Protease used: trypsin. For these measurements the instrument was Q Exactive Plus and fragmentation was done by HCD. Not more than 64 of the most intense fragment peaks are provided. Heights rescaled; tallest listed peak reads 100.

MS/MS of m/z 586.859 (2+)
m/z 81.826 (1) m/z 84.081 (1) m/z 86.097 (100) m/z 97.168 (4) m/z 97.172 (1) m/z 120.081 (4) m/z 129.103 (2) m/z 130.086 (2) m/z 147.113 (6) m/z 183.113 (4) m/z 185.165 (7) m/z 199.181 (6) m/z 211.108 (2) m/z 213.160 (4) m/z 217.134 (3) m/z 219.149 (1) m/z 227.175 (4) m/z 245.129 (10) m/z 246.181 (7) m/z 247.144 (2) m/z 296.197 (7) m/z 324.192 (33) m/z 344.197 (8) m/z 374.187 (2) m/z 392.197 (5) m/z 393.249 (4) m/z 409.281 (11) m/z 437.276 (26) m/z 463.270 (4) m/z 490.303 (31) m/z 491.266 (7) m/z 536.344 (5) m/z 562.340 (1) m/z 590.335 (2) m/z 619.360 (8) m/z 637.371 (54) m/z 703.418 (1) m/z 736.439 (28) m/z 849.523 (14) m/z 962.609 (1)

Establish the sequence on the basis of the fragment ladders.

The uncharged mass of the precursor at m/z 586.859 (2+) is 1171.703 Da.

y series read C-terminus first; origin at water plus a proton (19.018):
y1 147.113: +128.095 = K
y2 246.181: +99.068 = V
y3 393.249: +147.068 = F
y4 490.303: +97.054 = P
y5 637.371: +147.068 = F
y6 736.439: +99.068 = V
y7 849.523: +113.084 = L/I
y8 962.609: +113.086 = L/I
Intact peptide (MH+) less the final y ion: 210.10 = an unresolved gap

b series, read from the N-terminus, beginning at a proton (1.007):
b 211.108: +210.101 = an unresolved gap
b 324.192: +113.084 = L/I
b 437.276: +113.084 = L/I
b 536.344: +99.068 = V

Sequence with mass gaps: <210.101>LLVFPFVK. L = Leu or Ile.

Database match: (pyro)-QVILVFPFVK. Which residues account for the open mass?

- (pyro)-QV: calculated 210.100, observed 210.101
Total: 1171.701 Da calculated, 1171.703 Da from the precursor.

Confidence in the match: 0.99
Annotation: 84.081 [immonium K-NH3], 86.097 [immonium L/I], 120.081 [immonium F], 129.103 [y1-H2O], 130.086 [y1-NH3], 147.113 [y1], 183.113 [a2], 185.165 [internal VI-CO], 199.181 [internal IL-CO], 211.108 [b2], 213.160 [internal VI], 217.134 [internal FP-CO], 219.149 [internal VF-CO], 227.175 [internal IL], 245.129 [internal FP], 246.181 [y2], 247.144 [internal VF], 296.197 [a3], 324.192 [b3], 344.197 [internal VFP], 392.197 [internal FPF], 393.249 [y3], 409.281 [a4], 437.276 [b4], 490.303 [y4], 491.266 [internal VFPF], 536.344 [b5], 637.371 [y5], 736.439 [y6], 849.523 [y7], 962.609 [y8]